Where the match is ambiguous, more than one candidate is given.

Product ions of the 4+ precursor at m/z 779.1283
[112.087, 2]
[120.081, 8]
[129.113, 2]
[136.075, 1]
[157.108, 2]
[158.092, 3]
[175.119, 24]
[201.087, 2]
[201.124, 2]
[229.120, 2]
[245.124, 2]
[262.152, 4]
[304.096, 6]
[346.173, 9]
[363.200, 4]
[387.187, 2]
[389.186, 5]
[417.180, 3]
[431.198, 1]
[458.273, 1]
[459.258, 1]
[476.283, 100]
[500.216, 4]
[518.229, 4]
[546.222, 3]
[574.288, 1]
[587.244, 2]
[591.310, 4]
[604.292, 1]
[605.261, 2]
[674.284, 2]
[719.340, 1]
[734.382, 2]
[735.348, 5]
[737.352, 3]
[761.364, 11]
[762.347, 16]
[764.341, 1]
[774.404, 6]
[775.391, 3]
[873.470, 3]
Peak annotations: 604.292 is y6, 774.404 is y8 +GL, 873.470 is y9 +V, 201.087 is b2 +AE, 387.187 is y4-NH3, 229.120 is y5-H2O^2, 120.081 is Imm-F, 136.075 is Imm-Y
Assignment: AENYSLEVGSGSFIPGFEDQLVGLEAGAEK (confidence 60%)
Observed mass: 3112.484 Da

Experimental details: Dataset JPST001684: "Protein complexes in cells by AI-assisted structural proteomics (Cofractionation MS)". This sample is of Bacillus subtilis subsp. subtilis str. 168 origin. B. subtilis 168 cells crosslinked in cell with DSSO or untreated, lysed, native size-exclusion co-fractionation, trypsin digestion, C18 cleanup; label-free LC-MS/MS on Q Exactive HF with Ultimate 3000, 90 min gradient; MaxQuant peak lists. Recorded for this sample: strain: 168. Digested with trypsin.